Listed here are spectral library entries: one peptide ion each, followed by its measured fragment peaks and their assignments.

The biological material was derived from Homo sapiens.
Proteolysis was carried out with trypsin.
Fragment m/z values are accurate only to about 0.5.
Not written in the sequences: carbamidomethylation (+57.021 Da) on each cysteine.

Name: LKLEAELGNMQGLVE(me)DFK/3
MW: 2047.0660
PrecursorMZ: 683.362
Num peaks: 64
242.32 8 b2
260.10 4
293.52 7
294.40 15
336.86 11
338.24 7 b3-NH3
356.15 7
388.25 6
395.43 7
396.26 6
409.34 11 y3
442.54 12
450.41 8
452.49 11
455.35 8
471.51 11
483.59 14
484.44 11
512.47 21
537.33 14 b5-H2O
540.60 19
550.42 15 b10²⁺
552.32 45 y4
553.39 17 y4 M+1
555.46 17 b5
559.29 25
600.49 23
605.63 15
614.54 62 b11²⁺
651.40 47 y5
652.42 25 y5 M+1
655.45 21
665.41 67
666.36 39
672.09 55
674.18 18
739.20 12
740.49 21
749.27 17 b14²⁺
765.47 10
797.63 17 b7
803.57 10 y7-H2O
820.84 40 b15²⁺
821.55 100 y7
822.56 46 y7 M+1
843.89 9
857.82 10
878.42 29 b16²⁺
885.69 9
924.81 14
926.17 10
926.82 14
949.56 39 y8
950.73 15 y8 M+1
951.83 24 b17²⁺
968.52 20
1005.44 7
1027.95 5
1080.64 8 y9
1085.59 7
1099.66 14 b10
1106.56 5
1156.70 6
1255.75 6
Confidence: fairly confident, 85%